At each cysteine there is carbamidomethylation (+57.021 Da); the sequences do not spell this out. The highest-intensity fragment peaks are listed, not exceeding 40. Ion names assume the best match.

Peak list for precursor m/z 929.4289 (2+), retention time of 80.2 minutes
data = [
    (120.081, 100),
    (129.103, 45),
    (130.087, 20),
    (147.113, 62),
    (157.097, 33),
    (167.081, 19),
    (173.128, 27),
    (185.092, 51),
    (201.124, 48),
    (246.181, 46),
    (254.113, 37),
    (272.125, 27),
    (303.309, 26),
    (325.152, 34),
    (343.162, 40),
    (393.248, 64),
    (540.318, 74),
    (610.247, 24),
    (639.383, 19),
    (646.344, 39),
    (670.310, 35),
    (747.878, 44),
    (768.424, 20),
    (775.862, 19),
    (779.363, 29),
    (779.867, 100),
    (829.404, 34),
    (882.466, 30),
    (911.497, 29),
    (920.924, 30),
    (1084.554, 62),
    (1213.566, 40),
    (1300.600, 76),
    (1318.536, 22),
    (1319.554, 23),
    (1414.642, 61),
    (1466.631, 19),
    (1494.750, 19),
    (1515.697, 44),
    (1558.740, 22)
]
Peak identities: 147.113 is y1 +K; 246.181 is y2 +V; 393.248 is y3 +F; 540.318 is y4 +F; 639.383 is y5 +V; 768.424 is y6 +E; 882.466 is y7 +N; 1213.566 is y10 +ESD; 1300.600 is y11 +S; 1414.642 is y12 +N; 1515.697 is y13 +T; 185.092 is b2 +PS; 272.125 is b3 +S; 343.162 is b4 +A; 1318.536 is b13; 129.103 is y1-H2O; 130.087 is y1-NH3; 167.081 is b2-H2O; 254.113 is b3-H2O; 325.152 is b4-H2O; 157.097 is a2; 920.924 is parent-NH3²⁺; 120.081 is Imm-F
Sequence: PSSATNSESDNEVFFVK, 0.99
Modifications: none
Formula: C80H120N20O31
Precursor mass error: +0.2 ppm
Share of listed intensity explained: 62%
Cleavages seen: 13 of 16
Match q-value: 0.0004
Neutral mass: 1856.843 Da

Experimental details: The digest was prepared with trypsin. Method used for fragmentation: HCD.